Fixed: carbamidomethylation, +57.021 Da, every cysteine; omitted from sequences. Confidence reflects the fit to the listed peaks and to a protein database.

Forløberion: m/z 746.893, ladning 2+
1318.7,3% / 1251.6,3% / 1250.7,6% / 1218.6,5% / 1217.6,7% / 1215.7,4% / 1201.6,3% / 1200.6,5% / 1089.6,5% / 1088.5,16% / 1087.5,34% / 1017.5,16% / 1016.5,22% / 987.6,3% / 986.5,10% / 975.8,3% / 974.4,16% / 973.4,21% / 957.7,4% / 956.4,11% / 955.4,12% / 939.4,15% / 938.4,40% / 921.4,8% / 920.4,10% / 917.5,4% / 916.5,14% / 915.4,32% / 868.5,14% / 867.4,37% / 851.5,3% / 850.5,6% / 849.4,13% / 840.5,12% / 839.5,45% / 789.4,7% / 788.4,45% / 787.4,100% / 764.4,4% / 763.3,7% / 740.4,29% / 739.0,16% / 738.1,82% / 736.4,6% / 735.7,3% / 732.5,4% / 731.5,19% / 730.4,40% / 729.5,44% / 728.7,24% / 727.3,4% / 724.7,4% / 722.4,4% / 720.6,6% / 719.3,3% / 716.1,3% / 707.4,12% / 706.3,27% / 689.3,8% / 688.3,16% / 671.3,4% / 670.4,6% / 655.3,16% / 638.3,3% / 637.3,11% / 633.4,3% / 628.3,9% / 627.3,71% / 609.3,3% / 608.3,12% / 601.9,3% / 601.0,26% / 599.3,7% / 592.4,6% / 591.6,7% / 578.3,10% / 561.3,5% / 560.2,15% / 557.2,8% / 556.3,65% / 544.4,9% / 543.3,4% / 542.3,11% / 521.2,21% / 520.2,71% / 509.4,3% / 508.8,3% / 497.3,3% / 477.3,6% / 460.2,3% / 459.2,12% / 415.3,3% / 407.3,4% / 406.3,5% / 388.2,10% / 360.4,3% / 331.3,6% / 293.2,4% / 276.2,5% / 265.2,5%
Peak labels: 265.2 -> a2+ | 276.2 -> y2+ | 388.2 -> b3-H2O+ | 459.2 -> b4-H2O+ | 460.2 -> b4-H2O+ 13C | 477.3 -> b4+ | 508.8 -> y9++ | 520.2 -> y4+ | 521.2 -> y4+ 13C | 544.4 -> y10++ | 560.2 -> b5-H2O+ | 561.3 -> b5-H2O+ 13C | 578.3 -> b5+ | 601.0 -> y11++ | 633.4 -> y5+ | 688.3 -> b6-H2O+ | 706.3 -> b6+ | 707.4 -> b6+ 13C | 730.4 -> y6+ | 731.5 -> y6+ 13C | 738.1 -> p-H2O++ | 763.3 -> b7+ | 764.4 -> b7+ 13C | 787.4 -> y7+ | 788.4 -> y7+ 13C | 915.4 -> y8+ | 916.5 -> y8+ 13C | 955.4 -> b9-H2O+ | 973.4 -> b9+ | 974.4 -> b9+ 13C | 1016.5 -> y9+ | 1017.5 -> y9+ 13C | 1087.5 -> y10+ | 1088.5 -> y10+ 13C | 1217.6 -> b11+ | 1218.6 -> b11+ 13C | 1318.7 -> b12+
Sequence: EYIATQGPLPFTR (almost certain, 99%)
Mods: none | Formula: C69H105N17O20 | Calculated monoisotopic mass: 1491.7722 Da | Matched intensity: 51% | Cleavages seen: 10 of 12 | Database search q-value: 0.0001 | Observed mass: 1491.771 Da | Stretches of unproven order: E1-Y2, P10-F11

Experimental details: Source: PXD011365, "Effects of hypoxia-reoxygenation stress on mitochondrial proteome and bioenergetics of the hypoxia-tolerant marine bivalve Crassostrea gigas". The sample comes from Magallana gigas. Experimental condition: material: gill mitochondria; extract: phosphoprotein-enriched mitochondrial proteins. The protease used was trypsin. The peptide ions were fragmented by CID. Low-resolution MS/MS; allow 0.5 m/z on fragment masses.